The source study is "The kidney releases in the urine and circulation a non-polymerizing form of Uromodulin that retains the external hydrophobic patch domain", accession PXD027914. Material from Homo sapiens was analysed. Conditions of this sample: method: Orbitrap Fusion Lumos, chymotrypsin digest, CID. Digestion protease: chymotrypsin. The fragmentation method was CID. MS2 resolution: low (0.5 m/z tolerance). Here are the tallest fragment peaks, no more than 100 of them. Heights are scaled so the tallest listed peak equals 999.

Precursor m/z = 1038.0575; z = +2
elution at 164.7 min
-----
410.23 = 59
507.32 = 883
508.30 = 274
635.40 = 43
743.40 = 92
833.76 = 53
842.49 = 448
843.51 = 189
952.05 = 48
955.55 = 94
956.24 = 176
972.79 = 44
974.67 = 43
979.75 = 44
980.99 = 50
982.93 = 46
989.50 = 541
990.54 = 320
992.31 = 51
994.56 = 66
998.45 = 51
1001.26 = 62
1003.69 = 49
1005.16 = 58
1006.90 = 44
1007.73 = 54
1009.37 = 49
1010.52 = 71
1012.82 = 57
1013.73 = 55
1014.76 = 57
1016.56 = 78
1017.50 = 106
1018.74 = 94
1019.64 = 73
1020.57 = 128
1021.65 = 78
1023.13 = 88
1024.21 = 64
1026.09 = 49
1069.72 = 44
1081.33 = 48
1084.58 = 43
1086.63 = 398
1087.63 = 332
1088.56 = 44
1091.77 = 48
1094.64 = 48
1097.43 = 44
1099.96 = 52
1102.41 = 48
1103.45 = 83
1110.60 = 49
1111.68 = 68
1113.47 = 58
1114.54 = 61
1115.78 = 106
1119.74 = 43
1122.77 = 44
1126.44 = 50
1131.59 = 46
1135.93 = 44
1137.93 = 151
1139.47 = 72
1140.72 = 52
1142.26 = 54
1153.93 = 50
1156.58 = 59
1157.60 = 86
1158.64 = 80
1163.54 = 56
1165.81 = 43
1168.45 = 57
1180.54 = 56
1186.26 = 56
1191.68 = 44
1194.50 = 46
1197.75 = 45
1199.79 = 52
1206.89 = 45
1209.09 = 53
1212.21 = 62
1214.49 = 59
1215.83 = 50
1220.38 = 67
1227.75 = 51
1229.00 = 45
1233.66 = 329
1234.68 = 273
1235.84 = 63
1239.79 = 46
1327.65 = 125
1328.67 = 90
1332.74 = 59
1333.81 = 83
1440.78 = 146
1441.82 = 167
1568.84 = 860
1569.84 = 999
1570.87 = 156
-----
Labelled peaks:
y3 410.23
y4 507.32
y4 M+1 508.30
y5 635.40
b7 743.40
b8 842.49
b18(2+) 955.55
y9 989.50
y9 M+1 990.54
y18(2+) 994.56
y10 1086.63
y10 M+1 1087.63
b11 1157.60
y11 1233.66
y11 M+1 1234.68
b13 1327.65
b13 M+1 1328.67
y12 1332.74
b14 1440.78
b15 1568.84
b15 M+1 1569.84
Interpretation: SSGRNQIVFPAGILQPPFF (confidence 99%)
Theoretical neutral mass: 2074.1000 Da
Mass error: +0.2 ppm
Share of listed intensity explained: 56%
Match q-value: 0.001
From protein: Neprilysin (MME, P08473)
Location: 547-565
Measured neutral mass: 2074.100 Da